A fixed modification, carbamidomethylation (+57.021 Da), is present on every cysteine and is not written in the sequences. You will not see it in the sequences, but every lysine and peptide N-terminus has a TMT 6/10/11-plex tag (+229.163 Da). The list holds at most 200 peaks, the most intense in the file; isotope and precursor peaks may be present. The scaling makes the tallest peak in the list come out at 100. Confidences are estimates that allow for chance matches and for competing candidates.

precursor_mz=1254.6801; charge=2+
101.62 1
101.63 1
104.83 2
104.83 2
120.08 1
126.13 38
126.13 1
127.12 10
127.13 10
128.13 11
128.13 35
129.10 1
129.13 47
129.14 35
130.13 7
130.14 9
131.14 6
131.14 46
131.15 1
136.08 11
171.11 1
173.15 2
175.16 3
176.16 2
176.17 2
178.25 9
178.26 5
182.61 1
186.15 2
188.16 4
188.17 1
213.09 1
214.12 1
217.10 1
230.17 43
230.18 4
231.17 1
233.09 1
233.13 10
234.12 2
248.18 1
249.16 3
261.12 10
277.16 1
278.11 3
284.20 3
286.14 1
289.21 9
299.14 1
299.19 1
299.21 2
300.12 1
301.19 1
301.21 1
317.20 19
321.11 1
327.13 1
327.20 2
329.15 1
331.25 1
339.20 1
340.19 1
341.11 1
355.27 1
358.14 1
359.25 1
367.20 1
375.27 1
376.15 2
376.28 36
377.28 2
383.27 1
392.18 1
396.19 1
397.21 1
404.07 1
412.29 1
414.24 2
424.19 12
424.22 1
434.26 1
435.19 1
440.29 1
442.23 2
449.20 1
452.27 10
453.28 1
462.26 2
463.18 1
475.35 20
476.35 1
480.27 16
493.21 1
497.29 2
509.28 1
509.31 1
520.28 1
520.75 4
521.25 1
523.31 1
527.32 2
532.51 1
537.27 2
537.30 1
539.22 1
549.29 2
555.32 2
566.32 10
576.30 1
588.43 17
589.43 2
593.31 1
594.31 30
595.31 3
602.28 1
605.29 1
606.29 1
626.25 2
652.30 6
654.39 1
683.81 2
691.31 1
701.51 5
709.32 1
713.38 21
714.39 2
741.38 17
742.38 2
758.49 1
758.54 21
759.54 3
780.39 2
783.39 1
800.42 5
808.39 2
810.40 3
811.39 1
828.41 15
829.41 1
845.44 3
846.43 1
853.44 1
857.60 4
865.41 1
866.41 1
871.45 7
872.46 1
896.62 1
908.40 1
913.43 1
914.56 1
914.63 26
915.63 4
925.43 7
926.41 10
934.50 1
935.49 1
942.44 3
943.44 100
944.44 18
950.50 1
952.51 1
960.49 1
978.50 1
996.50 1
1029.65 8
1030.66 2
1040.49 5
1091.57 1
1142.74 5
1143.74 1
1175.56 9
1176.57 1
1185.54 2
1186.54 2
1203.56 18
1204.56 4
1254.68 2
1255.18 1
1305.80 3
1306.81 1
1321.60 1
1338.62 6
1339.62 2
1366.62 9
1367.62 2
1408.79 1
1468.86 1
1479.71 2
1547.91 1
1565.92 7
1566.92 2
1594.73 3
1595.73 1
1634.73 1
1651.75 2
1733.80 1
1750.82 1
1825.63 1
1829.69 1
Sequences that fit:
* SYNFSDPYYIDGVGLLVK 99%
Mods: only the fixed ones
Calculated monoisotopic mass: 2507.3354 Da
Precursor error: +4.1 ppm
Share of listed intensity explained: 87%
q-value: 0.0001
Protein match: Extracellular solute-binding protein family 3 (Dhaf_1043, B8FZM9)
Position in protein: 135-152
Peak annotations: b6 (943.44), reporter ion (129.13), reporter ion (131.14), intact tag (230.17), reporter ion (126.13), y1 (376.28), reporter ion (129.14), reporter ion (128.13), b3 (594.31), y7 (914.63), a4 (713.38), y5 (758.54), y2 (475.35), b1 (317.20), b6+i (944.44), b8 (1203.56), b4 (741.38), y3 (588.43), b2 (480.27), b5 (828.41), int. PYY (424.19), Imm-Y (136.08), reporter ion (128.13), reporter ion (127.13), b6-NH3 (926.41), reporter ion (127.12), a3 (566.32), int. PY (261.12), int. PY-CO (233.13), a2 (452.27), a1 (289.21), reporter ion (130.14), b9 (1366.62), a8 (1175.56), y8 (1029.65), b6-H2O (925.43), y12 (1565.92), reporter ion (130.13), int. PYYID (652.30), reporter ion (131.14), a9 (1338.62), y4 (701.51), y9 (1142.74), a5 (800.42), b7 (1040.49), y6 (857.60), b8+i (1204.56), y7+i (915.63), b11 (1594.73), y10 (1305.80), y5+i (759.54), b5-H2O (810.40), b3+i (595.31), int. GLL (284.20), int. YI-CO (249.16), int. YN (278.11), b9+i (1367.62), b8-H2O (1185.54), a4+i (714.39), b12 (1651.75), b10 (1479.71), int. DPY (376.15), y12+i (1566.92), b4+i (742.38), int. PYYI (537.27), a9+i (1339.62), b2-H2O (462.26), parent^2 (1254.68), y1+i (377.28), y8+i (1030.66), int. GVGL (327.20), y3+i (589.43), int. PYYIDG (709.32), b11+i (1595.73), int. DPYY (539.22), int. YID (392.18), Imm-F (120.08), int. GVG (214.12), int. IDG (286.14), b5+i (829.41), y2+i (476.35), int. SDPY (463.18), intact tag+i (231.17), y9+i (1143.74), int. YY-CO (299.14), int. DGVG (329.15), int. GL (171.11), b5-NH3 (811.39), int. SDP (300.12), parent^2+i (1255.18), a8+i (1176.57), int. VGLL (383.27), reporter ion (126.13), int. DP (213.09), reporter ion (131.15), y10+i (1306.81), b12-NH3 (1634.73), b3-H2O (576.30), int. YY (327.13), y11 (1468.86), y12-H2O (1547.91), b13 (1750.82), int. YI (277.16), b13-NH3 (1733.80), int. YIDG (449.20), y1-NH3 (359.25), a2+i (453.28)

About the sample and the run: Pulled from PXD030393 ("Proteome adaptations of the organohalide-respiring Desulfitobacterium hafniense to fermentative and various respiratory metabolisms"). organism=Desulfitobacterium hafniense DCB-2. Experimental condition: strain: DCB-2; material: cells; extract: OFF-Gel peptide fraction; fraction: 01. Proteins were proteolysed with trypsin. Spectra were recorded on Orbitrap Fusion Lumos using HCD fragmentation.